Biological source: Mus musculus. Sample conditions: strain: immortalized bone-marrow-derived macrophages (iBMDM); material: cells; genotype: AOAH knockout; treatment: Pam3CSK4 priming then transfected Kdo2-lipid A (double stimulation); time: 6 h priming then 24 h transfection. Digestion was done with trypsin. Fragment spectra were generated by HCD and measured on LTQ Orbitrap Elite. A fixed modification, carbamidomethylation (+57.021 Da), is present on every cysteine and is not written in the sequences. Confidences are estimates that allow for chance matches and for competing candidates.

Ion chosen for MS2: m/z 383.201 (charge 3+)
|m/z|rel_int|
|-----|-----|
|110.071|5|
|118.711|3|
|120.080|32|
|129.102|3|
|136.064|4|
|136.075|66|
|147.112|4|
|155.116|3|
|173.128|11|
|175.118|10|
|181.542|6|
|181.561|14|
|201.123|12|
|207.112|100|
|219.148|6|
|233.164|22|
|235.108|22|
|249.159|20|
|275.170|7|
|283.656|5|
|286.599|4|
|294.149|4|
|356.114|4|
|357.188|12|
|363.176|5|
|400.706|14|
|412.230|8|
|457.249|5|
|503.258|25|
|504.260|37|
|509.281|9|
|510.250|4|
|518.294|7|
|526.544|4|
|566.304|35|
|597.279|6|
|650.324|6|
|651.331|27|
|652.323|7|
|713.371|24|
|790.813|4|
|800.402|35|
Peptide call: AYISFGPHAGK
ID confidence: almost certain
Other contenders: none in contention
Mods: none
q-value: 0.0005
Cleavage: one end was not made by the enzyme
Labelled peaks:
| m/z | ion |
|---|---|
| 147.112 | y_1 |
| 275.170 | y_3 |
| 412.230 | y_4 |
| 509.281 | y_5 |
| 566.304 | y_6 |
| 283.656 | y_6^2 |
| 713.371 | y_7 |
| 357.188 | y_7^2 |
| 800.402 | y_8 |
| 400.706 | y_8^2 |
| 457.249 | y_9^2 |
| 235.108 | b_2 |
| 129.102 | y_1-18 |
| 207.112 | a_2 |
| 173.128 | int(IS-28) |
| 201.123 | int(IS) |
| 363.176 | int(GPHA) |
| 110.071 | H immonium |
| 120.080 | F immonium |
| 136.075 | Y immonium |